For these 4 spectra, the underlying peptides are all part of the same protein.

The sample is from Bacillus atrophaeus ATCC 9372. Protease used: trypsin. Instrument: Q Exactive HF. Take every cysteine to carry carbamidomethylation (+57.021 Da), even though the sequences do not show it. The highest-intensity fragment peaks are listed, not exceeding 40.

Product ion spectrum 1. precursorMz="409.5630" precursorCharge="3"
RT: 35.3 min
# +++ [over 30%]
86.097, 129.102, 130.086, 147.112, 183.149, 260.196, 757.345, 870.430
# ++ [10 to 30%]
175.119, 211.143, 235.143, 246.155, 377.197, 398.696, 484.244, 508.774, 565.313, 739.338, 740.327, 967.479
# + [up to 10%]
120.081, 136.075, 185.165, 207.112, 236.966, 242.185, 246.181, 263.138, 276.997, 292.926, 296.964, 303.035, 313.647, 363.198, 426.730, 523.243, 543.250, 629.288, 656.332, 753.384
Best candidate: PIQREEVDIK
Confidence: 99%
Matched peaks:
147.112: y1
260.196: y2
508.774: y8++
565.313: y9++
211.143: b2
753.384: b6
377.197: b6++
426.730: b7++
967.479: b8
484.244: b8++
129.102: y1-H2O
130.086: y1-NH3
242.185: y2-H2O
183.149: a2
543.250: int QREE
86.097: imm(L/I)

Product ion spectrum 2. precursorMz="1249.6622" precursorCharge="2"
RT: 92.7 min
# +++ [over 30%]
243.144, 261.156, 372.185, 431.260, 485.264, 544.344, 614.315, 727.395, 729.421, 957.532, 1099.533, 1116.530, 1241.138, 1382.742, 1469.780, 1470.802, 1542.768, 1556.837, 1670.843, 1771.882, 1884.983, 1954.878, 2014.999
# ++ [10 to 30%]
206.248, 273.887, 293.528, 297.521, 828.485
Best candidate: NKELEITNSSPTNIEVNALGINK
Confidence: 99%
Matched peaks:
261.156: y2
431.260: y4
544.344: y5
729.421: y7
828.485: y8
957.532: y9
1382.742: y13
1469.780: y14
1556.837: y15
1884.983: y18
243.144: b2
372.185: b3
485.264: b4
614.315: b5
727.395: b6
1670.843: b15
1099.533: b10-NH3
1241.138: precursor-NH3++

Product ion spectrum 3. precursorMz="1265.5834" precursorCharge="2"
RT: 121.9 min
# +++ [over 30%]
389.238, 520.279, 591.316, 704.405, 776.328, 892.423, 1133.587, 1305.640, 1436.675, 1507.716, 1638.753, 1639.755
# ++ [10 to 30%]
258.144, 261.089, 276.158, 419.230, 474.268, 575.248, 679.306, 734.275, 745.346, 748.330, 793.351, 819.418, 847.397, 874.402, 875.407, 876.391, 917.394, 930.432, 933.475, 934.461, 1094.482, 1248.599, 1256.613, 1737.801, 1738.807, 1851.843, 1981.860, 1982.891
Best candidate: LGFTMENVMAMGDSLNDIAMIEK
Confidence: 99%
Matched peaks:
276.158: y2
389.238: y3
520.279: y4
591.316: y5
704.405: y6
819.418: y7
933.475: y8
1133.587: y10
1248.599: y11
1305.640: y12
1436.675: y13
1507.716: y14
1638.753: y15
1737.801: y16
1851.843: y17
419.230: b4
679.306: b6
793.351: b7
892.423: b8
1094.482: b10
258.144: y2-H2O
745.346: y14-H2O++
776.328: b7-NH3
874.402: b8-H2O
875.407: b8-NH3
261.089: int ME
1639.755: y15 isotope
1738.807: y16 isotope

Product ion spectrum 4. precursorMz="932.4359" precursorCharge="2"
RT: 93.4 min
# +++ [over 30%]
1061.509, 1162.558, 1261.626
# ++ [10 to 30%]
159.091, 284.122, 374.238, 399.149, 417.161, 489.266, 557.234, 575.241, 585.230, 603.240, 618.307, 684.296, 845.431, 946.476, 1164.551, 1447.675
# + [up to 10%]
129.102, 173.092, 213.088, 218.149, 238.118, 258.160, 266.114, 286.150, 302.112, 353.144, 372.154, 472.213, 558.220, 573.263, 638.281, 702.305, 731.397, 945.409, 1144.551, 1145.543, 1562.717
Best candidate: ETADWVTDTNIEDGVAK
Confidence: 99%
Matched peaks:
218.149: y2
374.238: y4
489.266: y5
618.307: y6
731.397: y7
845.431: y8
946.476: y9
1061.509: y10
1162.558: y11
1261.626: y12
1562.717: y14
417.161: b4
603.240: b5
702.305: b6
129.102: y1-H2O
1144.551: y11-H2O
573.263: y11-NH3++
213.088: b2-H2O
284.122: b3-H2O
399.149: b4-H2O
585.230: b5-H2O
684.296: b6-H2O
575.241: a5
173.092: int TA
302.112: int DW
159.091: imm(W)

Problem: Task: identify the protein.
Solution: Phosphoglycolate phosphatase (BATR1942_20735, A0ABM5M4H1).

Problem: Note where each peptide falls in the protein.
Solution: PIQREEVDIK (2-11), NKELEITNSSPTNIEVNALGINK (155-177), LGFTMENVMAMGDSLNDIAMIEK (188-210), ETADWVTDTNIEDGVAK (226-242).

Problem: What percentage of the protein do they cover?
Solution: That is 73 of 249 residues, so 29%.